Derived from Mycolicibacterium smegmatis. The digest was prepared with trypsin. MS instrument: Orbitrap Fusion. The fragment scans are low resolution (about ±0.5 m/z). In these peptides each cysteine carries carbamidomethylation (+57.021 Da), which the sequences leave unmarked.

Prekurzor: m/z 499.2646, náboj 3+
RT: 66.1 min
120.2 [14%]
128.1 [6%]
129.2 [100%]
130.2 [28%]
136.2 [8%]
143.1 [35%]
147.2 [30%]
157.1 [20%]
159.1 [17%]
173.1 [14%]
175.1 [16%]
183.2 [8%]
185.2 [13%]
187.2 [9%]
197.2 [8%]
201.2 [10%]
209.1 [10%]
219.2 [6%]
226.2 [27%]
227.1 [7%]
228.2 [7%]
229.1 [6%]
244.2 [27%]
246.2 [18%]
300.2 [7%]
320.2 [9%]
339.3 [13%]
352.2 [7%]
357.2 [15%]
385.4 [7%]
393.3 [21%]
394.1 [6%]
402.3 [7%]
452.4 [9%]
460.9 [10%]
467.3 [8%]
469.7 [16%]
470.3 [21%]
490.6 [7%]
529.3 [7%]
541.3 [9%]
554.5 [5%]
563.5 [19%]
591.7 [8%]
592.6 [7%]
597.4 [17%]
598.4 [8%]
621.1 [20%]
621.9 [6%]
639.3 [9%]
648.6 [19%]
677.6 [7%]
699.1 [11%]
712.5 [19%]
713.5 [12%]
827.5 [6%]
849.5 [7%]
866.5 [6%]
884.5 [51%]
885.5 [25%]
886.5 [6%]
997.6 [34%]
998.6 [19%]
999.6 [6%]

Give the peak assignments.
147.2 y1
246.2 y2
393.3 y3
197.2 y3++
597.4 y5
712.5 y6
827.5 y7
884.5 y8
997.6 y9
563.5 y10++
621.1 y11++
677.6 y12++
143.1 b2
129.2 y1-H2O
866.5 y8-H2O
554.5 y10-H2O++
120.2 immonium F
394.1 y3 isotope
598.4 y5 isotope
713.5 y6 isotope
885.5 y8 isotope
998.6 y9 isotope

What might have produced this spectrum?
AALDKLGDDGFFVK
Confidence: 99%

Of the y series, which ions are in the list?
y1, y2, y3, y5, y6, y7, y8, y9, y10, y11 and y12.

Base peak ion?
The ion y1-H2O accounts for m/z 129.2: the last residue (K), charge 1+ after loss of water.